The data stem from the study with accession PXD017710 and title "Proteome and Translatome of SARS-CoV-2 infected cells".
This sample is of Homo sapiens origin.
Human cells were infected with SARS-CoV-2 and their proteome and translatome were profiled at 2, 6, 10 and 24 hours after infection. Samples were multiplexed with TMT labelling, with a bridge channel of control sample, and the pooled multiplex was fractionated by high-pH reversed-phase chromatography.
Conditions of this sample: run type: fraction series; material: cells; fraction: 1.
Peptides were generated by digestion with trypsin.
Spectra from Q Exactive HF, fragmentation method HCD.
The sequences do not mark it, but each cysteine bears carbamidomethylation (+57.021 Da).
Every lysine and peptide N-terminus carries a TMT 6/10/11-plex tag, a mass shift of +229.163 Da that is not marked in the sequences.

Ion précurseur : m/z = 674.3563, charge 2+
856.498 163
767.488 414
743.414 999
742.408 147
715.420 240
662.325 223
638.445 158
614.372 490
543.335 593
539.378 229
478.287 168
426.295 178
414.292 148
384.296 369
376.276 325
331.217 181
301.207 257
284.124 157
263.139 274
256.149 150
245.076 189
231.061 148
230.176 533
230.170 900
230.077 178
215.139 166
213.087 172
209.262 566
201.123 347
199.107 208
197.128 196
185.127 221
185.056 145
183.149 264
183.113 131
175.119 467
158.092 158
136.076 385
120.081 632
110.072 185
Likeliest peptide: ALEAELNDLM (prob. 99%)
Mods: only the fixed ones; Elemental formula: C55[13C]4H99N12[15N]O20S; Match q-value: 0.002; From protein: RNA polymerase II subunit A C-terminal domain phosphatase (CTDP1, Q9Y5B0); Neutral mass: 1346.698 Da
What each peak is: 743.41 -> b5; 230.17 -> cleaved tag; 543.34 -> b3; 614.37 -> b4; 301.21 -> b1; 715.42 -> a5; 856.50 -> b6; 414.29 -> b2